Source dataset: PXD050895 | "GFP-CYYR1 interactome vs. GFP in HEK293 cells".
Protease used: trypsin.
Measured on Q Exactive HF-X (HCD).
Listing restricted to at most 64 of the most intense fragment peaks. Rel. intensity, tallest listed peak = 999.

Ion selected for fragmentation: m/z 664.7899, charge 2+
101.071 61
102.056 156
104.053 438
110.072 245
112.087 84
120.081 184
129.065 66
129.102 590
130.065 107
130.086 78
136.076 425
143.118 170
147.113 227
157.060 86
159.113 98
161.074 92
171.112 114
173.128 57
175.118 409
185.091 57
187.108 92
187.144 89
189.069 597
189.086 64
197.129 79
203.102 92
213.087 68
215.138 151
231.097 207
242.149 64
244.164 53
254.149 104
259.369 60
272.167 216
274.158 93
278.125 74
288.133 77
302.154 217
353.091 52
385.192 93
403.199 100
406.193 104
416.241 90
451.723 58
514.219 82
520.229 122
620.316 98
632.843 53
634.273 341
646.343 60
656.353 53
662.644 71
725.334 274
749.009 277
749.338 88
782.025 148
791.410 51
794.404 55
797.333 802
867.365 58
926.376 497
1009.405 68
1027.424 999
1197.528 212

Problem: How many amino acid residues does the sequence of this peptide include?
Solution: 11 residues long.

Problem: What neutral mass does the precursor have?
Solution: It is 1327.565 Da, since (m/z − 1.00728) × 2 gives that value.

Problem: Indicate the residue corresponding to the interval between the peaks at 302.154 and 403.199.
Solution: The spacing comes out at 101.045. That corresponds to threonine (T), residue mass 101.048.

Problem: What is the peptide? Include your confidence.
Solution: MGITEYNNQCR, probability 99%

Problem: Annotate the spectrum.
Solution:
ion	m/z
y1	175.118
y2	278.125
y4	520.229
y5	634.273
y6	797.333
y7	926.376
y8	1027.424
y8 2+	514.219
y10	1197.528
b2	189.069
b3	302.154
b4	403.199
y8-H2O	1009.405
b4-H2O	385.192
a2	161.074
a3	274.158
int GI-CO	143.118
int GI	171.112
int IT-CO	187.144
int IT-H2O	197.129
int TE-CO	203.102
int TE-H2O	213.087
int IT	215.138
int TE	231.097
imm(Q)	101.071
imm(E)	102.056
imm(M)	104.053
imm(R-NH3)	112.087
imm(Y)	136.076